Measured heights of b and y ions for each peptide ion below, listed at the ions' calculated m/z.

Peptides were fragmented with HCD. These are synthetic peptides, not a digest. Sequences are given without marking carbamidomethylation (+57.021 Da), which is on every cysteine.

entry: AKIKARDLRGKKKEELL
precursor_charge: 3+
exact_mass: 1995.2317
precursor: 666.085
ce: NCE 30
masses: [132.1019,200.1394,245.1860,313.2234,526.8380,550.8430,555.3488,607.3850,619.3962,631.3661,664.8984,668.4566,683.4437,747.4911,759.4611,783.4835,812.0125,842.5151,876.5338,899.0571,933.0758]
heights: [0.02,0.03,0.05,0.01,0.02,0.04,0.01,1.00,0.01,0.01,0.01,0.01,0.03,0.05,0.01,0.64,0.06,0.02,0.10,0.03,0.01]
ann: ["y1","b2","y2","b3","b9^2+","y9^2+","b10^2+","y10^2+","b11^2+","y5","y11^2+","b6","b12^2+","b13^2+","y6","b7","b14^2+","y14^2+","b15^2+","y15^2+","b16^2+"]

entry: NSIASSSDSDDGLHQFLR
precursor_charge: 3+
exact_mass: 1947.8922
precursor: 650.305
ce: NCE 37
masses: [175.1190,202.0822,288.2030,315.1663,350.6981,386.2034,435.2714,435.7509,563.3300,594.2938,695.3233,700.3889,738.8393,813.4730,817.8739,870.4944,985.5214,1100.5483,1187.5803,1302.6073,1389.6393]
heights: [1.00,0.75,0.18,0.57,0.08,0.08,0.46,0.19,0.55,0.26,0.23,1.00,0.22,0.10,0.07,0.64,0.49,0.32,0.44,0.24,0.16]
ann: ["y1","b2","y2","b3","y5^2+","b4","y3","y7^2+","y4","y10^2+","y12^2+","y5","y13^2+","y6","y15^2+","y7","y8","y9","y10","y11","y12"]

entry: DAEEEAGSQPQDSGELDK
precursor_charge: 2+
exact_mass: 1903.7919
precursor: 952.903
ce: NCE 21
masses: [262.1397,316.1139,375.2238,445.1565,561.2878,574.1991,645.2362,648.3199,702.2577,763.3469,789.2897,795.3499,859.8712,891.4054,917.3483,988.4582,1116.5167,1203.5488,1260.5702,1331.6074,1460.6499]
heights: [0.07,0.06,0.09,0.10,0.06,0.23,0.29,0.06,0.12,0.07,0.17,0.10,0.05,0.04,0.35,1.00,0.16,0.13,0.37,0.16,0.06]
ann: ["y2","b3","y3","b4","y5","b5","b6","y6","b7","y7","b8","y15^2+","y16^2+","y8","b9","y9","y10","y11","y12","y13","y14"]

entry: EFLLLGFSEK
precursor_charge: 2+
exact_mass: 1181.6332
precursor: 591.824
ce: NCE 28
masses: [147.1128,276.1554,277.1183,363.1874,390.2024,397.2263,453.7684,503.2864,510.2558,567.2773,680.3614,793.4454,906.5295]
heights: [0.06,0.02,0.35,0.13,0.23,0.03,0.02,0.10,0.05,1.00,0.93,0.60,0.40]
ann: ["y1","y2","b2","y3","b3","y7^2+","y8^2+","b4","y4","y5","y6","y7","y8"]